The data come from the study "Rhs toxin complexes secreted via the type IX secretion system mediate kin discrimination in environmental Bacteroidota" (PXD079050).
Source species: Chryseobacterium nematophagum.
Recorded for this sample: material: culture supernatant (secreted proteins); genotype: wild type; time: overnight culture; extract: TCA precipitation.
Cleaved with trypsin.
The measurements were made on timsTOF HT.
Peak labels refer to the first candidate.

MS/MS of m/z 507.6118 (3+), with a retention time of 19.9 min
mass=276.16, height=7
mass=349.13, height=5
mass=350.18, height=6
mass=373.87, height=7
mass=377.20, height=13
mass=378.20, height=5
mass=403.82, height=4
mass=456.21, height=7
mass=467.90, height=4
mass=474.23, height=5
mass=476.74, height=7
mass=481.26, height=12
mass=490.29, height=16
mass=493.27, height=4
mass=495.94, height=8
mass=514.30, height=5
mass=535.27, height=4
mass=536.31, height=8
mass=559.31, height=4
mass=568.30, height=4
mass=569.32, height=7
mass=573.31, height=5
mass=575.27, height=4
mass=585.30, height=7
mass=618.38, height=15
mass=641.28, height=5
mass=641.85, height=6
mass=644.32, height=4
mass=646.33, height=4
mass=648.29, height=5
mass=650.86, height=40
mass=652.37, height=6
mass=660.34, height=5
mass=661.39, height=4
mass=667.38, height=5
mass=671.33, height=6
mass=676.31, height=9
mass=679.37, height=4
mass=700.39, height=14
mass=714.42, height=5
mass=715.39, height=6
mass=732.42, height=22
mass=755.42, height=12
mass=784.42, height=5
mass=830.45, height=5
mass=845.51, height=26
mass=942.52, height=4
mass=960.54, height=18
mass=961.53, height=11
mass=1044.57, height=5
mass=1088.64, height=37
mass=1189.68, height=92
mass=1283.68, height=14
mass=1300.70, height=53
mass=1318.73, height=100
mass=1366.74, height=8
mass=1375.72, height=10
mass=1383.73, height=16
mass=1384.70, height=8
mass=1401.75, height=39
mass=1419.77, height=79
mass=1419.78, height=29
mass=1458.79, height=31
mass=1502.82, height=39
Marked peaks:
276.16  y(2)
377.20  y(3)
490.29  y(4)
618.38  y(5)
732.42  y(6)
845.51  y(7)
960.54  y(8)
1088.64  y(9)
1189.68  y(10)
1318.73  y(11)
1419.77  y(12)
676.31  b(6)
714.42  y(6)-H2O
715.39  y(6)-NH3
942.52  y(8)-H2O
536.31  y(9)-NH3^2
1300.70  y(11)-H2O
650.86  y(11)-H2O^2
1401.75  y(12)-H2O
Peptide call: TTETKDINKLTEK
Confidence: 99%
Alternatives: none found
Monoisotopic mass: 1519.8094 Da | Error: +2.8 ppm | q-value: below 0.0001 | Measured neutral mass: 1519.814 Da | Residues whose order the peaks leave open: E12-K13